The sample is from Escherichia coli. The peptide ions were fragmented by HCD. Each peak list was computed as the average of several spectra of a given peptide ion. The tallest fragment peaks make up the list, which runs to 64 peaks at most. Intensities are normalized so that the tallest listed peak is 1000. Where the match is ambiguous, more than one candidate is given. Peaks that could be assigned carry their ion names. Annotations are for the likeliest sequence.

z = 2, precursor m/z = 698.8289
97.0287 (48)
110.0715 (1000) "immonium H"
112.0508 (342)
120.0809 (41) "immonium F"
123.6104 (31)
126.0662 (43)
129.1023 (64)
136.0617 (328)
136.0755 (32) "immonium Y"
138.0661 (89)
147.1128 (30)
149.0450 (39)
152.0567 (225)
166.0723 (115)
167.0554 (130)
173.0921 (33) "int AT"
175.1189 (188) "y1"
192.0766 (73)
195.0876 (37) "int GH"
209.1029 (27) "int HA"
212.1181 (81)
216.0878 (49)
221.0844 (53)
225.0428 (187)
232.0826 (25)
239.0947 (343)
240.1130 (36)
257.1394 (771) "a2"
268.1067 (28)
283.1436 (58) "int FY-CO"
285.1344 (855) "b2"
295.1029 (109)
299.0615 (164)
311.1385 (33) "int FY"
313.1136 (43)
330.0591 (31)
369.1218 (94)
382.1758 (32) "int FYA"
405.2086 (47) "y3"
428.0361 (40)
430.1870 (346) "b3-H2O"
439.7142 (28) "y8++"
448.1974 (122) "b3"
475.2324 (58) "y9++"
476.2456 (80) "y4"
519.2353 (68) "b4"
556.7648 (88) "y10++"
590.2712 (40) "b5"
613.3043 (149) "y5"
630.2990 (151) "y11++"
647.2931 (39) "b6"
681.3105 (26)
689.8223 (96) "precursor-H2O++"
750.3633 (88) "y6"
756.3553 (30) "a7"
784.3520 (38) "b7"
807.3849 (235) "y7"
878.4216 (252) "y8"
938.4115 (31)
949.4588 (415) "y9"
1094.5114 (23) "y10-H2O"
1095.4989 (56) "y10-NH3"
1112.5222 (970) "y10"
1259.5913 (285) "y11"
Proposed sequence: HFYAAGHHATER, probability 0.99
Mods: none
Theoretical neutral mass: 1395.6432 Da
Cleavages seen: 10 of 11
Protein: GTP cyclohydrolase 1 type 2 homolog (ybgI, P0AFP6)
Residues: 209-220